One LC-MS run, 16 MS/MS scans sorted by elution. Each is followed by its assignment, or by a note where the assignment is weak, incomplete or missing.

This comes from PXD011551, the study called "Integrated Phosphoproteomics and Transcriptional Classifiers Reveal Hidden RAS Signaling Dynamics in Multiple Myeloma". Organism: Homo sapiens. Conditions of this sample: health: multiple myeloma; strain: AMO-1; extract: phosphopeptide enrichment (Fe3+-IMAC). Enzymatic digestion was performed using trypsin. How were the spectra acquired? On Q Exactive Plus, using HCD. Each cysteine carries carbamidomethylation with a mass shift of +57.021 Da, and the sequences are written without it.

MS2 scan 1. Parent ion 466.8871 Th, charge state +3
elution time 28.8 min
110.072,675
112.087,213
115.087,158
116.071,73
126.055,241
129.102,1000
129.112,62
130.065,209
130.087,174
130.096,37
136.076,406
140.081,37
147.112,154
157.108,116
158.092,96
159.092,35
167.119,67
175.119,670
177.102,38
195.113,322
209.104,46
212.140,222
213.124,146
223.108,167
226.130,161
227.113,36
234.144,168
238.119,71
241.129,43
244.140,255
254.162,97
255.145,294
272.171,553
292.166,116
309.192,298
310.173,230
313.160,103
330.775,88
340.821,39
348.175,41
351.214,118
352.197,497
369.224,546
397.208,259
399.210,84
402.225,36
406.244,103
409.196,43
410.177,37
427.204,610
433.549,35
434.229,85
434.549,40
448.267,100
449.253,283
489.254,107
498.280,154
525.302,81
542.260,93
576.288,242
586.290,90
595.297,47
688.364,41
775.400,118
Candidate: RSS[+79.9663]NVSYKYSK
Match probability: 90%
Could also be: RS[+79.9663]SNVSYKYSK 5%
The doubt is over which residue is modified.
Modified residues: phosphorylation on S3; Error: +3.9 ppm; Bond coverage: 7 of 10; Taxon: Homo sapiens; Precursor neutral mass: 1397.639 Da
Peak assignments (first sequence): y1-H2O 129.102 | b4-H3PO4 427.204 | Imm-Y 136.076 | y3 397.208 | b2 244.140 | Imm-R-NH3 112.087 | y1-NH3 130.087 | y2 234.144 | b2-H2O 226.130 | y1 147.112 | y6 775.400 | b3-H3PO4 313.160 | SYKY internal 542.260 | prec-H3PO4^3+ 434.229 | y4 525.302 | a1 129.112 | y5 688.364 | b2-NH3 227.113

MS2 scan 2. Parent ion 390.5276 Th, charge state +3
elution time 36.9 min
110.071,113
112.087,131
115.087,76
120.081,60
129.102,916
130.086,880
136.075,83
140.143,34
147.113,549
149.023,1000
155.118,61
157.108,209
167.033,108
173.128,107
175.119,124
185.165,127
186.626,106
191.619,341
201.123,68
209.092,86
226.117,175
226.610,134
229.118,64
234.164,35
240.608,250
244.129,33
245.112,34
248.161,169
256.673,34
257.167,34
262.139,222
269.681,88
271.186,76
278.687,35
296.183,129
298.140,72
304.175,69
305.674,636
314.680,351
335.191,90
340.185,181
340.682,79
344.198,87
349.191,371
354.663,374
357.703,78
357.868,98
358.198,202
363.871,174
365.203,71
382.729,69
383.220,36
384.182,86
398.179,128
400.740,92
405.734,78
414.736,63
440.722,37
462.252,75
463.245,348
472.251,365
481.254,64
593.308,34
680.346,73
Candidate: RRS[+79.9663]LDSIDK
Match probability: 99%
Could also be: nothing close
Modified residues: phosphorylation on S3; Error: +0.7 ppm; Bond coverage: 6 of 8; Precursor neutral mass: 1168.561 Da
Peak assignments: y1-H2O 129.102 | y1-NH3 130.086 | b5-H3PO4^2+ 305.674 | y1 147.113 | b5^2+ 354.663 | b6-H3PO4^2+ 349.191 | b8-H3PO4^2+ 463.245 | b3-H3PO4^2+ 191.619 | b3^2+ 240.608 | y2 262.139 | b2^2+ 157.108 | y3-NH3 358.198 | b4-H3PO4^2+ 248.161 | Imm-R-NH3 112.087 | b2-NH3 296.183 | b6^2+ 398.179 | SI-CO internal 173.128 | prec-H3PO4^3+ 357.868 | b7-H3PO4^2+ 405.734 | y4 462.252 | SI internal 201.123 | LD internal 229.118 | y2-NH3 245.112 | y2-H2O 244.129

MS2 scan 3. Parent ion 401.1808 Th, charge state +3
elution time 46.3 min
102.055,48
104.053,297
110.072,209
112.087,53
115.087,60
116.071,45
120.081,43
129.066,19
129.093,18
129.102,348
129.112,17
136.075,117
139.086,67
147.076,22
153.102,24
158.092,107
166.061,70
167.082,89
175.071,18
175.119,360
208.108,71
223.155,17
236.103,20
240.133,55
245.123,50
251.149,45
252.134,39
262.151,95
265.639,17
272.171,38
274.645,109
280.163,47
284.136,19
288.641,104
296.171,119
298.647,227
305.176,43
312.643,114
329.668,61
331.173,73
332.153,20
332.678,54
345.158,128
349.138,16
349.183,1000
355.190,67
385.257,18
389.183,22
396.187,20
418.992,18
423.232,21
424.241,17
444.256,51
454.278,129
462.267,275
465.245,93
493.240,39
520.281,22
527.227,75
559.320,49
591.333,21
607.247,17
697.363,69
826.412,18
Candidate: MKESS[+79.9663]PLSSR
Match probability: 75%
Could also be: MKES[+79.9663]SPLSSR 20%
The doubt is over which residue is modified.
Taxon: Homo sapiens; Precursor neutral mass: 1200.521 Da
Peak assignments (first sequence): y3 349.183 | y1 175.119 | Imm-M 104.053 | y4 462.267 | y1-NH3 158.092 | y2 262.151 | y3-H2O 331.173 | Imm-R-NH3 112.087 | y4-H2O 444.256 | y2-NH3 245.123 | y5 559.320 | Imm-E 102.055 | y5^2+ 280.163 | SS-CO internal 147.076 | b3 389.183 | y3-NH3 332.153 | SS internal 175.071 | Imm-R 129.112

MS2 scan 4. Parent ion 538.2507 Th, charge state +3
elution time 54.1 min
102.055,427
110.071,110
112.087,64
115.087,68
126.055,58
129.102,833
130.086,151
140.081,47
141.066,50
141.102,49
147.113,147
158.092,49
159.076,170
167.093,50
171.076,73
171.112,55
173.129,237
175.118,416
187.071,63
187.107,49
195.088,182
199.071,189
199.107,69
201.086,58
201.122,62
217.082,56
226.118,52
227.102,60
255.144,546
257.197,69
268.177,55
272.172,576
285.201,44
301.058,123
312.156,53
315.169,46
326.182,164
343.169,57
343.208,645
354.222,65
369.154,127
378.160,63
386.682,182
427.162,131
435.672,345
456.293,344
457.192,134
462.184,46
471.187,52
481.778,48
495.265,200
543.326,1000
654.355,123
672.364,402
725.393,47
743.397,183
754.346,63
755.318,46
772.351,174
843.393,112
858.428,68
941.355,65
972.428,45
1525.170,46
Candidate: KRS[+79.9663]SSEDAESLAPR
Match probability: 65%
Could also be: KRSS[+79.9663]SEDAESLAPR 20%; KRSSS[+79.9663]EDAESLAPR 15%
The doubt is over which residue is modified.
Taxon: Homo sapiens; Precursor neutral mass: 1611.730 Da
Peak assignments (first sequence): y5 543.326 | y3 343.208 | y2 272.172 | y2-NH3 255.144 | Imm-E 102.055 | y1 175.118 | y6 672.364 | b7^2+ 435.672 | y4 456.293 | SL-CO internal 173.129 | SE-H2O internal 199.071 | y7 743.397 | b7-H3PO4^2+ 386.682 | b7-H3PO4 772.351 | DA-CO internal 159.076 | y3-NH3 326.182 | b7-NH3^2+ 427.162 | b6-H2O^2+ 369.154 | y6-H2O 654.355 | b8-H3PO4 843.393 | y8 858.428 | b3-H3PO4 354.222 | b8 941.355 | Imm-R-NH3 112.087 | DA internal 187.071 | b6^2+ 378.160 | SL internal 201.122 | AE internal 201.086 | SE internal 217.082 | b2-NH3 268.177 | b8^2+ 471.187 | y1-NH3 158.092 | y7-H2O 725.393 | b6 755.318 | b8-H2O^2+ 462.184 | b9-H3PO4 972.428 | b2 285.201

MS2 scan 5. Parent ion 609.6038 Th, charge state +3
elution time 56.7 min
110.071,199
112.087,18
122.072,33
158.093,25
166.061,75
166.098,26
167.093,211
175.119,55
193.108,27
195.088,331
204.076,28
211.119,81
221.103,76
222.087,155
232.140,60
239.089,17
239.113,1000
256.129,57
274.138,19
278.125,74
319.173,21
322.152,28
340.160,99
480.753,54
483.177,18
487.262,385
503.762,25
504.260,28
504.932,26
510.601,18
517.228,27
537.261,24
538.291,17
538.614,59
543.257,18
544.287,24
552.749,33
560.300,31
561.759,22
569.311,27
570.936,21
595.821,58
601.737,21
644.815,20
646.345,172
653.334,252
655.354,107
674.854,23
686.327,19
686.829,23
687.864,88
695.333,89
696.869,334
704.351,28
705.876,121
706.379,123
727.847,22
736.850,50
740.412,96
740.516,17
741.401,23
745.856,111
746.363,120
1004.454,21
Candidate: THTTALAGRS[+79.9663]PS[+79.9663]PASGR
Match probability: 95%
Could also be: nothing close
Modified residues: phosphorylation on S10 and phosphorylation on S12; Error: +1.2 ppm; Bond coverage: 7 of 16; Taxon: Homo sapiens; Precursor neutral mass: 1825.790 Da
Peak assignments: b2 239.113 | y5 487.262 | y7-H3PO4 653.334 | Imm-H 110.071 | y15-H3PO4^2+ M+1 746.363 | y15-H3PO4^2+ 745.856 | b3 340.160 | y14-H3PO4^2+ 695.333 | a2 211.119 | b2-H2O 221.103 | y2 232.140 | PAS internal 256.129 | y1 175.119 | y11-H3PO4^2+ 552.749 | b3-H2O 322.152 | y10-H3PO4^2+ 517.228 | y1-NH3 158.093 | y11^2+ 601.737 | y3 319.173 | y13-H3PO4^2+ 644.815 | TTA internal 274.138 | Imm-R-NH3 112.087 | b11-H3PO4^2+ 538.291

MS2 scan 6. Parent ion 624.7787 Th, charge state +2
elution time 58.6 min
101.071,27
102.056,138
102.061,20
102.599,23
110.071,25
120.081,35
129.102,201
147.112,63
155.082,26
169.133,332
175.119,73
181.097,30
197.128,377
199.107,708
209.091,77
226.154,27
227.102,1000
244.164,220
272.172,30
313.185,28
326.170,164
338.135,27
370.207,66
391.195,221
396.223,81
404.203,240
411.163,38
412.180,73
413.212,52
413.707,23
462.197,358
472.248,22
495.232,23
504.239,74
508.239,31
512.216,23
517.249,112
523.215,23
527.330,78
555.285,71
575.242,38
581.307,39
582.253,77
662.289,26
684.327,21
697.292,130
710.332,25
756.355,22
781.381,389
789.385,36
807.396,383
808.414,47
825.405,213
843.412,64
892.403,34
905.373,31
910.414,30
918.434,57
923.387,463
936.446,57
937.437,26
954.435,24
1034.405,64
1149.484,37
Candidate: VPEPEGQTS[+79.9663]PK
Match probability: 98%
Could also be: nothing close
Modified residues: phosphorylation on S9; Error: -0.5 ppm; Bond coverage: 8 of 10; Taxon: Homo sapiens; Precursor neutral mass: 1247.543 Da
Peak assignments: y8 923.387 | b2 197.128 | y8^2+ 462.197 | a2 169.133 | y2 244.164 | y8-H3PO4 825.405 | y1-H2O 129.102 | b3 326.170 | Imm-E 102.056 | y6 697.292 | PEGQ internal 412.180 | y9-H2O 1034.405 | y1 147.112 | y8-H3PO4^2+ 413.212 | y3 411.163 | y10^2+ 575.242 | y10 1149.484 | y8-H2O 905.373 | y3-H3PO4 313.185 | Imm-Q 101.071 | y2-H2O 226.154 | y4 512.216

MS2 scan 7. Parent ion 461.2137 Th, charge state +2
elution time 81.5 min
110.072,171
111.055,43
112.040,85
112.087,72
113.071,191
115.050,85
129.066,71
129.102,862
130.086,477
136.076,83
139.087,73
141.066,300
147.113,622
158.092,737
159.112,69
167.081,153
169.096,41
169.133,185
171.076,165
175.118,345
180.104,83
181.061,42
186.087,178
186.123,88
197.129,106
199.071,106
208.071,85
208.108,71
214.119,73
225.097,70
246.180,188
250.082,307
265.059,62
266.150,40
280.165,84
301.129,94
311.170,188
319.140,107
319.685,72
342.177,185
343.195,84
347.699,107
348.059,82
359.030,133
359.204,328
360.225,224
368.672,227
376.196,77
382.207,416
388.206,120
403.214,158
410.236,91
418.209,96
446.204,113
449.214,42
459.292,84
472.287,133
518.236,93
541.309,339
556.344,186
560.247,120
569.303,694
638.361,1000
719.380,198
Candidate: NAPS[+79.9663]LPSR
Match probability: 99%
Could also be: nothing close
Modified residues: phosphorylation on S4; Error: +1.2 ppm; Bond coverage: 4 of 7; Taxon: Homo sapiens; Precursor neutral mass: 920.413 Da
Peak assignments: y6-H3PO4 638.361 | a2 158.092 | y1 175.118 | y5-H3PO4 541.309 | y3 359.204 | y6^2+ 368.672 | y3-NH3 342.177 | b2 186.087 | y4 472.287 | Imm-R-NH3 112.087 | y6-H3PO4^2+ 319.685

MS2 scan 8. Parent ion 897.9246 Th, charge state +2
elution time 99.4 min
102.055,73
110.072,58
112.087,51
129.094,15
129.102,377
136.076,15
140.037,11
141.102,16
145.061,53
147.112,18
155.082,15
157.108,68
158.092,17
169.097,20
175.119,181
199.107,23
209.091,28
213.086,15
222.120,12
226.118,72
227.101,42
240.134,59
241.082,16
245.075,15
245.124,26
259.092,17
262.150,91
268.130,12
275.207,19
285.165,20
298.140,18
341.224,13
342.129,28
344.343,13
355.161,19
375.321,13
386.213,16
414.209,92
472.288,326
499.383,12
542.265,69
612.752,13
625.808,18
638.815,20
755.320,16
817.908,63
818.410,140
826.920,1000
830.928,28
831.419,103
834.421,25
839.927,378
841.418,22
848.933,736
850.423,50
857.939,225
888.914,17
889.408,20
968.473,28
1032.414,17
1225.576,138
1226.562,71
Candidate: RQEQPSIESTS[+79.9663]PISR
Match probability: 65%
Could also be: RQEQPSIES[+79.9663]TSPISR 30%; RQEQPSIEST[+79.9663]SPISR 5%
The doubt is over which residue is modified.
Taxon: Homo sapiens; Precursor neutral mass: 1793.835 Da
Peak assignments (first sequence): prec-H3PO4^2+ 848.933 | y4 472.288 | y1 175.119 | b11-H3PO4 1225.576 | b3 414.209 | y2 262.150 | Imm-E 102.055 | b4 542.265 | y1-H2O 157.108 | Imm-R-NH3 112.087 | b8 968.473 | y2-NH3 245.124 | prec-NH3^2+ 889.408 | b2 285.165 | EQP internal 355.161 | y1-NH3 158.092 | prec-H2O^2+ 888.914 | a3 386.213

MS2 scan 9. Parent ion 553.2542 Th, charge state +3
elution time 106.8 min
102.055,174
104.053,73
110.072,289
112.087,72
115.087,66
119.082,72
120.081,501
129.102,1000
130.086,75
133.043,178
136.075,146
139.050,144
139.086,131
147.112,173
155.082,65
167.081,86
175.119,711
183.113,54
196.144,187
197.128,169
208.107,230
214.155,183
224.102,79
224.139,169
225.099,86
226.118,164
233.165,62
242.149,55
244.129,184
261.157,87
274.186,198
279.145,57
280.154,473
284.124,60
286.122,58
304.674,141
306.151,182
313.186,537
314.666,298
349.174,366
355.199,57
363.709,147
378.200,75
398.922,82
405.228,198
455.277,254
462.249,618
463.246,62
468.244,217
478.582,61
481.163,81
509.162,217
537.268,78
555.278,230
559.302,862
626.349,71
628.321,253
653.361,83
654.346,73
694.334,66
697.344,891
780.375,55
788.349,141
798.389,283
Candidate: QLKDSVTCS[+79.9663]PGMVR
Match probability: 98%
Could also be: nothing close
Modified residues: phosphorylation on S9; Error: +2.6 ppm; Bond coverage: 6 of 13; Taxon: Homo sapiens; Precursor neutral mass: 1656.741 Da
Peak assignments: y5 559.302 | y1 175.119 | y4 462.249 | y5^2+ 280.154 | y6-H3PO4^2+ 314.666 | y6-H3PO4 628.321 | b5-NH3 555.278 | b4-NH3 468.244 | y2 274.186 | y3 405.228 | a2 214.155 | Imm-C(cam) 133.043 | b2-H2O 224.139 | y7-H3PO4 788.349 | b6-H2O 653.361 | b7-NH3^2+ 378.200 | Imm-M 104.053 | b6-NH3 654.346 | Imm-R-NH3 112.087 | PGM internal 286.122 | b2 242.149

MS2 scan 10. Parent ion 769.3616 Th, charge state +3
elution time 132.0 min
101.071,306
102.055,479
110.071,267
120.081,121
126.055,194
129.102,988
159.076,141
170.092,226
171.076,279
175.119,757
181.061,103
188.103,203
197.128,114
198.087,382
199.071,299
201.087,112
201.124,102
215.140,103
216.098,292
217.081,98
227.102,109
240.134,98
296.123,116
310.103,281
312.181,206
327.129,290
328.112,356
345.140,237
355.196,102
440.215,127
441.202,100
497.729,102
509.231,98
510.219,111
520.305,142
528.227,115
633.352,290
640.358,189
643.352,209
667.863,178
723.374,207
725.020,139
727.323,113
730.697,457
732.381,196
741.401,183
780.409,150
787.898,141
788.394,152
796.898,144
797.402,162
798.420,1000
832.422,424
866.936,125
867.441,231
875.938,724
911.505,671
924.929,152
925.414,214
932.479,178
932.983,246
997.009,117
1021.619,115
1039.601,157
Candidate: QSELSAEES[+79.9663]PEKLGTSQLHR
Match probability: 99%
Could also be: nothing close
Modified residues: phosphorylation on S9; Error: +1.8 ppm; Bond coverage: 11 of 19; Taxon: Homo sapiens; Precursor neutral mass: 2305.063 Da
Peak assignments: y7 798.420 | y1 175.119 | y16-H3PO4^2+ 875.938 | y8 911.505 | Imm-E 102.055 | y15-H3PO4^2+ 832.422 | b2-H2O 198.087 | b3-NH3 328.112 | a1 101.071 | b2-NH3 199.071 | b2 216.098 | b3-H2O 327.129 | y11^2+ 633.352 | Imm-H 110.071 | y17-H3PO4^2+ M+1 932.983 | b3 345.140 | y2 312.181 | a2 188.103 | y13-H3PO4^2+ 732.381 | y5 640.358 | y6 741.401 | y12-H3PO4^2+ 667.863 | y17-H3PO4^2+ 932.479 | y14-H3PO4^2+ M+1 797.402 | y9 1039.601 | y16^2+ 924.929 | y7-H2O 780.409 | y14-H3PO4^2+ 796.898 | y9^2+ 520.305 | SA internal 159.076 | b4-H2O 440.215 | y18-H3PO4^2+ 997.009 | b5-NH3 528.227 | b7-H2O 727.323 | AE internal 201.087 | PE internal 227.102 | PEK internal 355.196 | LS internal 201.124 | b4-NH3 441.202 | SE internal 217.081

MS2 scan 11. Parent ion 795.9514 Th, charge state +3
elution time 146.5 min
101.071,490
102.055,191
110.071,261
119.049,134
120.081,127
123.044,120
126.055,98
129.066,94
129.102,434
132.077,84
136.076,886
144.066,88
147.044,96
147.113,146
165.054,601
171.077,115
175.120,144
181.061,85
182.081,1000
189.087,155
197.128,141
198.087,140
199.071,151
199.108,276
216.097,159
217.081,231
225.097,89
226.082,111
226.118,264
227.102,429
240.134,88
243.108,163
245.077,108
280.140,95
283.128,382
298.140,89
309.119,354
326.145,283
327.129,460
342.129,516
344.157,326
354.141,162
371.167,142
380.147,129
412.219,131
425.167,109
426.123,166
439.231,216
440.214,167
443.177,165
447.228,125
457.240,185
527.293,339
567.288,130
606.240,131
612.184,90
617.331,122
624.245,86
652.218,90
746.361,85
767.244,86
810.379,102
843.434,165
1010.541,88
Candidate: QSQIQNQQGEDS[+79.9663]GS[+79.9663]DPEDTY
Match probability: 90%
Could also be: nothing close
Modified residues: phosphorylation on S12 and phosphorylation on S14; Error: +0.2 ppm; Bond coverage: 6 of 19; Taxon: Homo sapiens; Precursor neutral mass: 2384.832 Da
Peak assignments: y1 182.081 | Imm-Y 136.076 | DPE internal 342.129 | a1 101.071 | b3-NH3 327.129 | PE internal 227.102 | y2 283.128 | b3 344.157 | b3-H2O 326.145 | PE-CO internal 199.108 | DT internal 217.081 | b4-H2O 439.231 | Imm-E 102.055 | b4 457.240 | b4-NH3 440.214 | PEDT internal 443.177 | QN internal 243.108 | b2 216.097 | DT-CO internal 189.087 | b2-NH3 199.071 | QNQ internal 371.167 | b2-H2O 198.087 | y5-H2O 606.240 | b5-H2O 567.288 | y3-H2O 380.147 | ED internal 245.077 | b7-NH3 810.379 | y5 624.245

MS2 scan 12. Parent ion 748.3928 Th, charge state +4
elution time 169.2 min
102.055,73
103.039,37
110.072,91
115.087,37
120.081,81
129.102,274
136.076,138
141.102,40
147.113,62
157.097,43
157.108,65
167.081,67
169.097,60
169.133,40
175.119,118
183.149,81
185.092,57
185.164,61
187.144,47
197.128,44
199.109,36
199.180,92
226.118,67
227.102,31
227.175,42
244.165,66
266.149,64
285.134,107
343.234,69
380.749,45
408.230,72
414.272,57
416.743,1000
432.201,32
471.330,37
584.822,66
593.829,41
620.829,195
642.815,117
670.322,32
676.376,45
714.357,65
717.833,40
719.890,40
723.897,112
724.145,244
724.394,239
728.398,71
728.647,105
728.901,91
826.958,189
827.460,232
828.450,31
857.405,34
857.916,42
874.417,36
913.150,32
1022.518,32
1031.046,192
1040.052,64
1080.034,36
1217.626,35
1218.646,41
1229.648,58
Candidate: RPLPRPDPQGGS[+79.9663]PGLRPPISPFSETVR
Match probability: 60%
Could also be: nothing close
Precursor neutral mass: 2989.542 Da
Peak assignments: b7^2+ 416.743 | prec-H3PO4^4+ M+1 724.145 | prec-H3PO4^4+ M+2 724.394 | y15^2+ M+1 827.460 | b12-H3PO4^2+ 620.829 | y20-H3PO4^2+ 1031.046 | y15^2+ 826.958 | y1 175.119 | prec-H3PO4^4+ 723.897 | Imm-F 120.081 | Imm-E 102.055 | b7-NH3^2+ 408.230 | y1-H2O 157.108 | y11 1229.648 | PLPRPD internal 676.376 | y20^2+ 1080.034

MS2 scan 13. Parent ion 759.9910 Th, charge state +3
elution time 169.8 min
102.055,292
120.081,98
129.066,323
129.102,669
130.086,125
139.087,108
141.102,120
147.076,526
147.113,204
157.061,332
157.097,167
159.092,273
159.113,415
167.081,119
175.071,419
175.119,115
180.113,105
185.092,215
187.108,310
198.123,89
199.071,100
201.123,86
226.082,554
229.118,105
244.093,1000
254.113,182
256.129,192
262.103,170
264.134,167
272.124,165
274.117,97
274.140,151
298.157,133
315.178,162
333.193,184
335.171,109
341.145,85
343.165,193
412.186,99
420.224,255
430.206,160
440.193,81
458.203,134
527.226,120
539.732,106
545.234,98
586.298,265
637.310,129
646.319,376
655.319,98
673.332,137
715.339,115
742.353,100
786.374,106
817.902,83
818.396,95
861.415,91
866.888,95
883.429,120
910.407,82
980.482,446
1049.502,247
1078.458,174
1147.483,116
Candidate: SSSVSPSSWKS[+79.9663]PPAS[+79.9663]PESWK
Match probability: 80%
Could also be: SSSVSPS[+79.9663]SWKSPPAS[+79.9663]PESWK 10%; SSSVSPSS[+79.9663]WKSPPAS[+79.9663]PESWK 5%
The doubt is over which residue is modified.
Taxon: Homo sapiens; Precursor neutral mass: 2276.951 Da
Peak assignments (first sequence): b3-H2O 244.093 | y1-H2O 129.102 | a2 147.076 | y9-H3PO4 980.482 | b2 175.071 | SV-CO internal 159.113 | y5 646.319 | b2-H2O 157.061 | SV internal 187.108 | Imm-E 102.055 | Imm-W 159.092 | PSSWK internal 586.298 | y3 420.224 | SP internal 185.092 | y1 147.113 | b4-H2O 343.165 | SSV-H2O internal 256.129 | y2 333.193 | SPS-H2O internal 254.113 | y9 1078.458 | b3 262.103 | SP-CO internal 157.097 | SPS internal 272.124 | SSV internal 274.140 | PSSW internal 458.203 | y1-NH3 130.086 | y8-H3PO4 883.429 | SP-H2O internal 167.081 | y10-H3PO4 1147.483 | y6-H3PO4 715.339 | y9^2+ 539.732 | y7-H3PO4 786.374 | SW internal 274.117 | y15-H3PO4^2+ 866.888 | y16-H3PO4^2+ 910.407

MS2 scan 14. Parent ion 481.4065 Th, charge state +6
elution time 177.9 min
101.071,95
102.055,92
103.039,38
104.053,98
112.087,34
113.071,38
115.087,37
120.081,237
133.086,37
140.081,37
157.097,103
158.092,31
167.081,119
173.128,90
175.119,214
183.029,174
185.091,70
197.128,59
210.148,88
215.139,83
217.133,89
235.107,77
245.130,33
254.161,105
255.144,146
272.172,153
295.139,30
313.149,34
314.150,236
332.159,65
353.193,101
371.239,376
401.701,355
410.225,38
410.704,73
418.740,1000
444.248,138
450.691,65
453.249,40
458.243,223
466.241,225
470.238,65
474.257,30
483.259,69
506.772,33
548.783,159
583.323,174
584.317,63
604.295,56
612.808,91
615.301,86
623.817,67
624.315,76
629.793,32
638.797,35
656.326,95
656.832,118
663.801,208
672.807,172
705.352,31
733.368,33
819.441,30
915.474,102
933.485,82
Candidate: ELTNRHS[+79.9663]LPFSLPSQMEPRPDVPR
Match probability: 70%
Could also be: ELT[+79.9663]NRHSLPFSLPSQMEPRPDVPR 20%; ELTNRHSLPFS[+79.9663]LPSQMEPRPDVPR 5%
The doubt is over which residue is modified.
Taxon: Homo sapiens; Precursor neutral mass: 2882.395 Da
Peak assignments (first sequence): y7^2+ 418.740 | y3 371.239 | Imm-F 120.081 | PFS-H2O internal 314.150 | PRPD internal 466.241 | y1 175.119 | y5 583.323 | b11-H2O^2+ 672.807 | y9^2+ 548.783 | y2 272.172 | y2-NH3 255.144 | PS-H2O internal 167.081 | y11^2+ M+1 656.832 | y2-H2O 254.161 | PS-CO internal 157.097 | Imm-M 104.053 | Imm-Q 101.071 | y11^2+ 656.326 | a1 102.055 | y10^2+ 612.808 | PF-CO internal 217.133 | a2 215.139 | b8-H3PO4 933.485 | FS internal 235.107 | b7-H3PO4^2+ 410.704 | PS internal 185.091 | y8^2+ 483.259 | b7-H2O^2+ 450.691 | PFS internal 332.159 | y12^3+ 470.238 | VP internal 197.128 | y10-NH3^2+ 604.295 | y7-NH3^2+ 410.225 | PSQ internal 313.149 | Imm-R-NH3 112.087 | PF internal 245.130 | b6-H2O 733.368 | b10-NH3^2+ 629.793 | y1-NH3 158.092 | y7-NH3 819.441 | PSQ-H2O internal 295.139 | y8-H2O^2+ 474.257

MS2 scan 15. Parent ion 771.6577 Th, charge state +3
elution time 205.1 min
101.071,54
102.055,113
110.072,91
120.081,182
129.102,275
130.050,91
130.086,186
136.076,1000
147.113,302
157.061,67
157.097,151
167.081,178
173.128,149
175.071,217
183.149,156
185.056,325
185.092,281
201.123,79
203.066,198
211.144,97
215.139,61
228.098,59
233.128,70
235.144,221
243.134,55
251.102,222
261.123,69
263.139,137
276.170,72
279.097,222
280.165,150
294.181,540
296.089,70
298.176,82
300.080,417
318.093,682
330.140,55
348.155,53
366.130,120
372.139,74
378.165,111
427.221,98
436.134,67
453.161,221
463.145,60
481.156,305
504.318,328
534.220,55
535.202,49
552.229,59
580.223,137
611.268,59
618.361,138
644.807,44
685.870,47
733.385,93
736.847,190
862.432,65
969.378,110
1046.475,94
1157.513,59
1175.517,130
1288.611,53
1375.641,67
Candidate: DSDYVYPSLES[+79.9663]DEDNPIFK
Match probability: 95%
Could also be: nothing close
Modified residues: phosphorylation on S11; Error: +4.4 ppm; Bond coverage: 10 of 18; Taxon: Homo sapiens; Precursor neutral mass: 2311.951 Da
Peak assignments: Imm-Y 136.076 | b3 318.093 | y2 294.181 | b3-H2O 300.080 | y4 504.318 | b2-H2O 185.056 | b4 481.156 | y1 147.113 | PS internal 185.092 | y1-H2O 129.102 | DY internal 279.097 | DY-CO internal 251.102 | YV-CO internal 235.144 | a4 453.161 | a2 175.071 | b2 203.066 | y13-H3PO4^2+ 736.847 | y1-NH3 130.086 | Imm-F 120.081 | PS-H2O internal 167.081 | PI-CO internal 183.149 | PS-CO internal 157.097 | PSL-H2O internal 280.165 | SL-CO internal 173.128 | y5 618.361 | b5 580.223 | YV internal 263.139 | y10-H3PO4 1175.517 | SDY internal 366.130 | Imm-E 102.055 | DYV internal 378.165 | PSLE internal 427.221 | PI internal 211.144 | y9-H3PO4 1046.475 | y6 733.385 | PSL internal 298.176 | SL internal 201.123 | y2-H2O 276.170 | YP-CO internal 233.128 | YP internal 261.123 | y12-H3PO4 1375.641 | y7 862.432 | LE-CO internal 215.139 | b4-H2O 463.145 | a5 552.229 | LE internal 243.134 | YPS internal 348.155 | y11-H3PO4 1288.611 | y11-H3PO4^2+ 644.807

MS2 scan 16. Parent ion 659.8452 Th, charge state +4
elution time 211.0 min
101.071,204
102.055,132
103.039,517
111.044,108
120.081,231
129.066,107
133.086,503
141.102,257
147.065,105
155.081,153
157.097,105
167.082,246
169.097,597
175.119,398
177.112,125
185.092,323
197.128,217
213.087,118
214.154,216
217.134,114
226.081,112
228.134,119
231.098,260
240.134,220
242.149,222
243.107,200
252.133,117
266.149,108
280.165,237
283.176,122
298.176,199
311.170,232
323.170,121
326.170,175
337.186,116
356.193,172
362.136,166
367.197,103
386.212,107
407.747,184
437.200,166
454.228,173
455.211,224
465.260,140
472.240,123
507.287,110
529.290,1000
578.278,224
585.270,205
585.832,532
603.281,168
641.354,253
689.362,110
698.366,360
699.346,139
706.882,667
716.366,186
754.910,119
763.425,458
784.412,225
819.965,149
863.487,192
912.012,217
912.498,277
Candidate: QLTEMLPSILNQLGADS[+79.9663]LTSLRR
Match probability: 55%
Could also be: QLTEMLPSILNQLGADSLTS[+79.9663]LRR 25%; QLTEMLPSILNQLGADSLT[+79.9663]SLRR 15%
The doubt is over which residue is modified.
Taxon: Homo sapiens; Precursor neutral mass: 2635.352 Da
Peak assignments (first sequence): y10-H3PO4^2+ 529.290 | y13-H3PO4^2+ 706.882 | y11-H3PO4^2+ 585.832 | y14-H3PO4^2+ 763.425 | y1 175.119 | PS internal 185.092 | TE internal 231.098 | PS-H2O internal 167.082 | LPS-H2O internal 280.165 | y10^2+ 578.278 | b4-NH3 455.211 | b2 242.149 | y17-H3PO4^2+ 912.012 | a2 214.154 | b5-H2O 585.270 | a1 101.071 | NQ internal 243.107 | LPS internal 298.176 | y16-H3PO4^2+ 863.487 | b6 716.366 | y7-H3PO4^2+ 407.747 | b3-NH3 326.170 | b4-H2O 454.228 | LNQ internal 356.193 | b5 603.281 | TEM internal 362.136 | y15-H3PO4^2+ 819.965 | y8-H3PO4^2+ 465.260 | Imm-E 102.055 | b4 472.240 | LN internal 228.134 | TE-H2O internal 213.087 | GA internal 129.066 | PS-CO internal 157.097